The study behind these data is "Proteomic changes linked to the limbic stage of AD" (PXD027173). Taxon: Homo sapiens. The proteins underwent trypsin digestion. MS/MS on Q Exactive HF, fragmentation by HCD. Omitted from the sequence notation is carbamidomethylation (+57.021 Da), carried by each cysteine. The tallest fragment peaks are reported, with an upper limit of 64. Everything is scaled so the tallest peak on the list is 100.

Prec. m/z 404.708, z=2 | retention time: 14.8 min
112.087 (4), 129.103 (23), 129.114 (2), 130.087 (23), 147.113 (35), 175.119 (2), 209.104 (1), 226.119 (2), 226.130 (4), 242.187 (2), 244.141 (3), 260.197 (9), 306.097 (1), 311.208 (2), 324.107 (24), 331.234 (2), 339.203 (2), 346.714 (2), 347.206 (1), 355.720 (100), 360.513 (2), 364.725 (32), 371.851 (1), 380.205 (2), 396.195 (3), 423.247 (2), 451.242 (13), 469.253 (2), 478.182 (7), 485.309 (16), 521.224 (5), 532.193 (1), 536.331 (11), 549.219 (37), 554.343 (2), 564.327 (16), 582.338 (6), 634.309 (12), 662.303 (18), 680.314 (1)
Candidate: RS[Phospho]PGAIK [high]
Modified residues: phosphorylation on S2; Share of listed intensity explained: 84%; Bonds covered: 4 of 6; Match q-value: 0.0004; Protein: SH3-containing GRB2-like protein 3-interacting protein 1 (SGIP1, Q9BQI5); Location: 159-165; Taxon: Homo sapiens; Observed mass: 807.401 Da; Order taken from the database: R1-S2, P3-G4
Peak assignments: [(147.113, "y1 +K"), (260.197, "y2 +I"), (331.234, "y3 +A"), (485.309, "y5 +PG"), (324.107, "b2 +RS[Phospho]"), (478.182, "b4 +PG"), (549.219, "b5 +A"), (662.303, "b6 +I"), (129.103, "y1-H2O"), (130.087, "y1-NH3"), (242.187, "y2-H2O"), (226.130, "b2-H3PO4"), (306.097, "b2-H2O"), (380.205, "b4-H3PO4"), (451.242, "b5-H3PO4"), (532.193, "b5-NH3"), (564.327, "b6-H3PO4"), (129.114, "a1"), (521.224, "a5"), (634.309, "a6"), (355.720, "parent-H3PO4²⁺"), (396.195, "parent-NH3²⁺"), (226.119, "int PGA"), (339.203, "int PGAI"), (112.087, "Imm-R-NH3")]